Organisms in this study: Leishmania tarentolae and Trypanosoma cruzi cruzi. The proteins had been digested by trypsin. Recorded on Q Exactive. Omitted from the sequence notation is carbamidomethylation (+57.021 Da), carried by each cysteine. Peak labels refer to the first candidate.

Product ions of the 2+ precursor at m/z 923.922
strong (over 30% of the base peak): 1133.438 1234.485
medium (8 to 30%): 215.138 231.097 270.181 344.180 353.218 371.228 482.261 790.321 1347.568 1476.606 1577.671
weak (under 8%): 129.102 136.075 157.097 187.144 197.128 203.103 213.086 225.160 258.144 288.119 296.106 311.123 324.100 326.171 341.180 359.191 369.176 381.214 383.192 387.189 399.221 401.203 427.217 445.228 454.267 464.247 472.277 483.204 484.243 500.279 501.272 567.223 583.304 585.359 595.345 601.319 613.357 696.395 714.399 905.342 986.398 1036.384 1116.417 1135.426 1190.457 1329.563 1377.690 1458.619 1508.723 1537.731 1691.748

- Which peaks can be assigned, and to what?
  m/z 311.123: y2+
m/z 790.321: y5+
m/z 905.342: y6+
m/z 1036.384: y7+
m/z 1133.438: y8+
m/z 567.223: y8++
m/z 1234.485: y9+
m/z 1347.568: y10+
m/z 1476.606: y11+
m/z 1577.671: y12+
m/z 157.097: b2+
m/z 270.181: b3+
m/z 371.228: b4+
m/z 613.357: b6+
m/z 714.399: b7+
m/z 1116.417: y8-NH3+
m/z 1329.563: y10-H2O+
m/z 1458.619: y11-H2O+
m/z 353.218: b4-H2O+
m/z 482.261: b5-H2O+
m/z 595.345: b6-H2O+
m/z 696.395: b7-H2O+
m/z 129.102: a2+
m/z 585.359: a6+
m/z 187.144: int. IT-CO
m/z 197.128: int. IT-H2O
m/z 203.103: int. TE-CO
m/z 213.086: int. TE-H2O
m/z 215.138: int. IT
m/z 231.097: int. TE
m/z 296.106: int. YC-CO
m/z 324.100: int. YC
m/z 326.171: int. ITE-H2O
m/z 344.180: int. ITE
m/z 445.228: int. TELT
m/z 136.075: immonium Y

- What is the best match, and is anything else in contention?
  1. GVITELTPMDRYCYE (confidence 0.99)

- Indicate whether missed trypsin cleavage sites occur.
  No cut occurred after R11, so the count is 1.

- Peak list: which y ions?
  y2, y5, y6, y7, y8, y9, y10, y11 and y12.